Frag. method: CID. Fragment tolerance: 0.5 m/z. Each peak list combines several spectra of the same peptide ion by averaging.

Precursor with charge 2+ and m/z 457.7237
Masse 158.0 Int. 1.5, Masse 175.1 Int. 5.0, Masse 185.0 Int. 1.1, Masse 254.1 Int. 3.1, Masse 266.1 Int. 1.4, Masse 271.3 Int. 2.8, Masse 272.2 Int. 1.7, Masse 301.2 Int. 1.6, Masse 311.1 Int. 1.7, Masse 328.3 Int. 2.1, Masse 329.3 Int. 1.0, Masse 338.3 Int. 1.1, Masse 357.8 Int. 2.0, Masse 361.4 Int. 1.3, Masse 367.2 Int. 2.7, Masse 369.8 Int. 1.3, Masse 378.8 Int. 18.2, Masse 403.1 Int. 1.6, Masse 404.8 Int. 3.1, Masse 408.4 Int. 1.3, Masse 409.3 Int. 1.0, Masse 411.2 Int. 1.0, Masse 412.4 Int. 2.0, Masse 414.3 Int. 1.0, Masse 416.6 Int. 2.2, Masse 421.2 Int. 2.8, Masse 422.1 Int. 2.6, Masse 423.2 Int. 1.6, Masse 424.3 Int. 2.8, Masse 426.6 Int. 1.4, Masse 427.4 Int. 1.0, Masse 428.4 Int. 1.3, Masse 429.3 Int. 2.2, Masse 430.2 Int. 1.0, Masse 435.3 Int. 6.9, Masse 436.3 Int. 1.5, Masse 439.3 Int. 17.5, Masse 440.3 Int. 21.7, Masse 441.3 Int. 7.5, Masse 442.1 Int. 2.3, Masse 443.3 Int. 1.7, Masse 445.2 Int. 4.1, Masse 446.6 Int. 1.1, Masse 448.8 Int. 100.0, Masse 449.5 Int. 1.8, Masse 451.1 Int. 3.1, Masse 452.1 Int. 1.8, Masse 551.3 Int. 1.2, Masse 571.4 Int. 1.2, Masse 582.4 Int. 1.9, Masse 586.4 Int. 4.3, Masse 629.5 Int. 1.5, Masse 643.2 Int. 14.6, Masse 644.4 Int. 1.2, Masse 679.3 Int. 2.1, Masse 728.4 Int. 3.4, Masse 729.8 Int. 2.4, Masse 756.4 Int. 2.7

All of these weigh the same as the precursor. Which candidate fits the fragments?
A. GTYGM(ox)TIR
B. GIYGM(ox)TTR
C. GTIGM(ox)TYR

The answer is C. Matched b and y fragment ions: 4 for A, 2 for B and 10 for C.

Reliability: confident
Explained peaks:
ion	m/z
precursor-H2O++	448.8
y6++	378.8
y3+	439.3
y5+	643.2
y1+	175.1
y4+	586.4
b3-H2O+	254.1
y3-H2O+	421.2
y6+	756.4
y7++	429.3